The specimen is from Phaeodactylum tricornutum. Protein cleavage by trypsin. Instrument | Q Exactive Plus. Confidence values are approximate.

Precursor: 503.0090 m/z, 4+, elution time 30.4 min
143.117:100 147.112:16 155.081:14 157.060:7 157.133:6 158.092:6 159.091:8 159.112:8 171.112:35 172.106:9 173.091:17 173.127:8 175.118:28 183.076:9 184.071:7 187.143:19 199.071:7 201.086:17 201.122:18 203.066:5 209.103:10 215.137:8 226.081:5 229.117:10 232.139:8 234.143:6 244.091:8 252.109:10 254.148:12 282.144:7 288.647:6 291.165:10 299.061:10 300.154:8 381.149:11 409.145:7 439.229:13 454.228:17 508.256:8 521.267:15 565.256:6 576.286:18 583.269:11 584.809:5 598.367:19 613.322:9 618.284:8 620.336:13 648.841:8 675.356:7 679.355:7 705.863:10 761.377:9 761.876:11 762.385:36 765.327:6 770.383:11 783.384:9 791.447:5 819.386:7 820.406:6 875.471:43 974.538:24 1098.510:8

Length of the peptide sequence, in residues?
It contains 19 residues.

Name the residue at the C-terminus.
It is arginine (R).

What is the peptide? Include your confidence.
{"AVEAVENAGGHVISVHYTR": 0.99}

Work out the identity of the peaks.
143.117	a2
158.092	y1-17
171.112	b2
173.091	internal EA-28
173.127	internal IS-28
175.118	y1
183.076	internal EA-18
201.086	internal EA
201.122	internal IS
226.081	internal EN-18
229.117	internal VE
244.091	internal EN
252.109	internal GGH
282.144	b3-18
288.647	y4^2+
300.154	b3
439.229	y3
576.286	y4
584.809	y10^2+
613.322	y11^2+
648.841	y12^2+
675.356	y5
705.863	y13^2+
761.377	y14-18^2+
761.876	y14-17^2+
762.385	y6
770.383	y14^2+
875.471	y7
974.538	y8

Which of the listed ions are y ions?
y1, y3, y4, y5, y6, y7, y8, y10, y11, y12, y13 and y14.